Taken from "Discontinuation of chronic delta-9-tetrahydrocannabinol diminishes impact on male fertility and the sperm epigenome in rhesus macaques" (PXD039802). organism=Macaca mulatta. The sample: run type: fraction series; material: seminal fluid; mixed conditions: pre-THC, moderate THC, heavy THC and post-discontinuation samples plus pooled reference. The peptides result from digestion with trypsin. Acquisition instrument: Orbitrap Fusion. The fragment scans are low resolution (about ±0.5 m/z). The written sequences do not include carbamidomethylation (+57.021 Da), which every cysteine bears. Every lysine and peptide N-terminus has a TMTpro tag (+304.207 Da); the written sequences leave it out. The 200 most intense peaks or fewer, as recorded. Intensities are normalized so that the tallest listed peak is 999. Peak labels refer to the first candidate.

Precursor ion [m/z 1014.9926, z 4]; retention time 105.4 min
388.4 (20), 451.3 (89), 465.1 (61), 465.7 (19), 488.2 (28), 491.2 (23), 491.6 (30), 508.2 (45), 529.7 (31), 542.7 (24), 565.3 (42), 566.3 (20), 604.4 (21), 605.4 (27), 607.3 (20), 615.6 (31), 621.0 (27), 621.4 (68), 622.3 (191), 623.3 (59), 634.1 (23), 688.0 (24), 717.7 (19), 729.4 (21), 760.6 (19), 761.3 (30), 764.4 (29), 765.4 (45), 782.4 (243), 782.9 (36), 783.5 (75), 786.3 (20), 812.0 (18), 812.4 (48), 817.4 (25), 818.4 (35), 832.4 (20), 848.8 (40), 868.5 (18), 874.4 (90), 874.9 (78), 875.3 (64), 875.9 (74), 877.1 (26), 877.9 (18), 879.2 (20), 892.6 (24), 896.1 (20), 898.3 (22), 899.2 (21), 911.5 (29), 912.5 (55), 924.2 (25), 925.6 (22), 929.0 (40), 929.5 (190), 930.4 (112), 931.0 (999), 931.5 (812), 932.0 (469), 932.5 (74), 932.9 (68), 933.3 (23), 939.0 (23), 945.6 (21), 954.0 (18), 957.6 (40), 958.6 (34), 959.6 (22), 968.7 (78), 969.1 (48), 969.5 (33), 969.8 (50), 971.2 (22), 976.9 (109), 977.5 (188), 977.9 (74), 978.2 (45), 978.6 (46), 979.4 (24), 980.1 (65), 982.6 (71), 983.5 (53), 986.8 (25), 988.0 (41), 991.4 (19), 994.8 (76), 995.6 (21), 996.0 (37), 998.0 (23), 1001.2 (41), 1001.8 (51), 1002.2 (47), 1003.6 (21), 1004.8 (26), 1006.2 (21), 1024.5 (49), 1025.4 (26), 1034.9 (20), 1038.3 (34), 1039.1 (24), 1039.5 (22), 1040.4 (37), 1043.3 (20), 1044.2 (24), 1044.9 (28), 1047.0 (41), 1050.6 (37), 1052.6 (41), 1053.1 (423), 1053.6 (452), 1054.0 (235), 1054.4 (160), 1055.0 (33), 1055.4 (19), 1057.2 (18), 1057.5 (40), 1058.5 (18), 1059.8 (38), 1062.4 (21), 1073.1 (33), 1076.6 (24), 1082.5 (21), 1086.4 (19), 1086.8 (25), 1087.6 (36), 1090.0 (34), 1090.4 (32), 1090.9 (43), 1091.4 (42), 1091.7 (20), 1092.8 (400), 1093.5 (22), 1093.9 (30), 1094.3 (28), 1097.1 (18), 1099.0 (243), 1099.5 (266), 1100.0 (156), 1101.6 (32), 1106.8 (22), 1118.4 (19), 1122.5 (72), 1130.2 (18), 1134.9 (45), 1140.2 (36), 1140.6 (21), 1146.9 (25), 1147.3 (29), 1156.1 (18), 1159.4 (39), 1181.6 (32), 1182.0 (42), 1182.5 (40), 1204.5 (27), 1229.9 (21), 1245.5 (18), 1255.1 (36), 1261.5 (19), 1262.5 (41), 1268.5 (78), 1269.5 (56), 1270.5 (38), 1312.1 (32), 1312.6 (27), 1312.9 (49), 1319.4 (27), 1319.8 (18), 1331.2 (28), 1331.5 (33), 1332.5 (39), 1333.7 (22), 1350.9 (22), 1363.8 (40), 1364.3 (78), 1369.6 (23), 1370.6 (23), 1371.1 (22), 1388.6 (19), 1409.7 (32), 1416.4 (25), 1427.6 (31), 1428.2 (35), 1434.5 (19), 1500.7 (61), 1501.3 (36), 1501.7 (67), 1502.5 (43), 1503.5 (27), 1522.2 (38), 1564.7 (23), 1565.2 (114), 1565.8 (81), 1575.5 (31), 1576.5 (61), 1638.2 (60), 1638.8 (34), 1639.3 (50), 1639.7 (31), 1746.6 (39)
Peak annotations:
y1+ +K	451.3
y3+ +GN	622.3
y4+ +C	782.4
y5+ +F	929.5
y6+ +Q	1057.5
y13++	976.9
y15++ +PF	1099.5
b9++	874.4
b10++ +I	931.0
b12++ +PF	1053.6
b13-H2O++	1092.8
y3+ 13C	623.3
y5+ 13C	930.4
y6+ 13C	1058.5
Proposed sequence: DYKPTCM(+15.99)LNIPFPCNFDDFQFCGNK
Estimated confidence: high, 99%
Next best: none found
Mods: oxidation on M7
Elemental formula: C163[13C]21H273N37[15N]6O51S4
Calculated monoisotopic mass: 4055.9500 Da
Intensity explained: 27%
Bond coverage: 8 of 24
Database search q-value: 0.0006
Protein: ADAM metallopeptidase domain 7 (ADAM7, A0A5K1VF20)
Position in protein: 384-408
Protein's organism: Macaca mulatta
Measured neutral mass: 4055.941 Da
Order taken from the database: D1-N9, P11-F12, P13-F19, G23-N24